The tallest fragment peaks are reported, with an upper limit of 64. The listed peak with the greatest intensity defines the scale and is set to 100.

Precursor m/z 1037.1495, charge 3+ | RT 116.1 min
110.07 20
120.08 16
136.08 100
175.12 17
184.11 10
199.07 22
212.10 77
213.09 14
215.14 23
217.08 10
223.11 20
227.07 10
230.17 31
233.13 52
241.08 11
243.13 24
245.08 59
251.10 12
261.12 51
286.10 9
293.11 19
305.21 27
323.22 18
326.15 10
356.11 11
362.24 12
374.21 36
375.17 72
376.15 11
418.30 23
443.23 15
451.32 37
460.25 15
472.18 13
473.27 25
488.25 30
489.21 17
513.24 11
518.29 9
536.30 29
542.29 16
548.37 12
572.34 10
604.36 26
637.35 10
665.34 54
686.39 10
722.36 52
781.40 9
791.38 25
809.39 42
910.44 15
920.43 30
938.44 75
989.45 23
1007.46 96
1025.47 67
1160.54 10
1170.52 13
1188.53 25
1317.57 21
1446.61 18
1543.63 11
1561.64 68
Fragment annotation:
* 136.08 = imm. Y
* 184.11 = internal-NP-CO
* 199.07 = internal-SE-H2O
* 212.10 = internal-NP
* 213.09 = internal-DP
* 215.14 = internal-LE-CO
* 217.08 = internal-SE
* 223.11 = internal-SY-CO
* 233.13 = internal-PY-CO
* 243.13 = internal-LE
* 245.08 = y2-H2O
* 251.10 = internal-SY
* 261.12 = internal-PY
* 293.11 = internal-YE
* 305.21 = tag ion
* 326.15 = internal-NPN
* 362.24 = b1
* 374.21 = internal-PYL
* 375.17 = internal-PNY
* 376.15 = internal-DPY
* 473.27 = internal-PYLV
* 488.25 = internal-PNYL
* 489.21 = internal-NPNY
* 518.29 = b3-H2O
* 536.30 = b3
* 572.34 = internal-PYLVV
* 637.35 = a4
* 665.34 = b4
* 686.39 = internal-PYLVVN
* 722.36 = b5
* 781.40 = a6
* 791.38 = b6-H2O
* 809.39 = b6
* 910.44 = a7
* 920.43 = b7-H2O
* 938.44 = b7
* 1007.46 = b8-H2O
* 1025.47 = b8
* 1160.54 = a9
* 1170.52 = b9-H2O
* 1188.53 = b9
* 1317.57 = b10
* 1446.61 = b11
* 1543.63 = b12-H2O
* 1561.64 = b12
Likeliest peptide: [TMTpro]-GSSEGSESYEEDPYLVVNPNYLLED - probable
Modifications: a TMTpro tag on the N-terminus | Calculated monoisotopic mass: 3108.4260 Da | Protein: DNA replication licensing factor MCM6 (Mcm6, P97311) | Location: 797-821 | Residues the ladder does not order: P13-D25

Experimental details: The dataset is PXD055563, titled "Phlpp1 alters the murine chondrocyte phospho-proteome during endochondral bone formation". Sample origin: Mus musculus. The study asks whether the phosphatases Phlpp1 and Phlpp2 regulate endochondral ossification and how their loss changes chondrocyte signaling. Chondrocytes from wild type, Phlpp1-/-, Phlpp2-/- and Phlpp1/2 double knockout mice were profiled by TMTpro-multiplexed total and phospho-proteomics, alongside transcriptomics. Conditions of this sample: material: chondrocytes; extract: total protein (unenriched); fraction: 09. Proteolysis: trypsin. Spectrometer: Orbitrap Fusion Lumos.